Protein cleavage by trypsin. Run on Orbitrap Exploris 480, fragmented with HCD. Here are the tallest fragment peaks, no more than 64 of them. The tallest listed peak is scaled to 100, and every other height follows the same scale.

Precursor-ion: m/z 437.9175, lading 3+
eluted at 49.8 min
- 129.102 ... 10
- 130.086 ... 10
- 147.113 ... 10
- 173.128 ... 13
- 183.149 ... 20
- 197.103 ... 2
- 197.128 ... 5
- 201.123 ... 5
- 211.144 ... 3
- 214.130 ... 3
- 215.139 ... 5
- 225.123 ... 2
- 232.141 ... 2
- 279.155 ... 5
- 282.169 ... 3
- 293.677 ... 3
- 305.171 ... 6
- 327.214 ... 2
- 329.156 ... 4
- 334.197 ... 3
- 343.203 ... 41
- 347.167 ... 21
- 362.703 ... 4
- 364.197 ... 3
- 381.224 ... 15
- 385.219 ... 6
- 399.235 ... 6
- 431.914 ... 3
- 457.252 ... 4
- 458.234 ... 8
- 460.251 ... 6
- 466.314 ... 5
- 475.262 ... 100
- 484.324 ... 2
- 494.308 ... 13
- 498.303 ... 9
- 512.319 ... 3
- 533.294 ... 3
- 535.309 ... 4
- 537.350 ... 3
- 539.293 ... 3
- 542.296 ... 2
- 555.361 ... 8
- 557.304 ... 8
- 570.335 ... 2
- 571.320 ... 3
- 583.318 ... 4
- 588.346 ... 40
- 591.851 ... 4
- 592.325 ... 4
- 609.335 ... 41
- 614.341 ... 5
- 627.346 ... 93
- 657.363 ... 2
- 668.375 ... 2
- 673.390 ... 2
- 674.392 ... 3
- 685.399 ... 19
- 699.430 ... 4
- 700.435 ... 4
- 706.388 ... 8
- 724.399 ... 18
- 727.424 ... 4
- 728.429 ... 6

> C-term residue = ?
Lysine, i.e. K.

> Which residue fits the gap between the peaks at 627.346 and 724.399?
Gap: 97.053 | Match: proline (P) | Residue mass: 97.053

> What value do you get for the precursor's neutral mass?
A neutral mass of 1310.731 Da follows from (m/z − 1.00728) × 3.

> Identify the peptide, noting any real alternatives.
ELRLDPIGRDK (firm, 99%)

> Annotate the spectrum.
147.11 (y1), 475.26 (y4), 588.35 (y5), 685.40 (y6), 343.20 (y6++), 535.31 (y9++), 591.85 (y10++), 399.24 (b3), 512.32 (b4), 627.35 (b5), 724.40 (b6), 362.70 (b6++), 583.32 (b10++), 129.10 (y1-H2O), 130.09 (y1-NH3), 457.25 (y4-H2O), 458.23 (y4-NH3), 570.34 (y5-H2O), 571.32 (y5-NH3), 668.38 (y6-NH3), 334.20 (y6-H2O++), 225.12 (b2-H2O), 381.22 (b3-H2O), 494.31 (b4-H2O), 609.34 (b5-H2O), 305.17 (b5-H2O++), 706.39 (b6-H2O), 215.14 (a2), 484.32 (a4), 431.91 (precursor-H2O+++), 183.15 (internal PI-CO), 211.14 (internal PI), 214.13 (internal GR), 327.21 (internal IGR), 329.16 (internal GRD), 385.22 (internal RLD), 498.30 (internal LRLD), 539.29 (internal PIGRD)

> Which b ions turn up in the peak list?
b3, b4, b5, b6 and b10.

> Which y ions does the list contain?
y1, y4, y5, y6, y9 and y10.

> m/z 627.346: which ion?
m/z 627.346 is labelled b5, which refers to the first 5 residues (ELRLD), charge 1+.

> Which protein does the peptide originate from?
Remodeling and spacing factor 1-like (LOC113497447, A0A7E5VXF6), residues 135 to 145.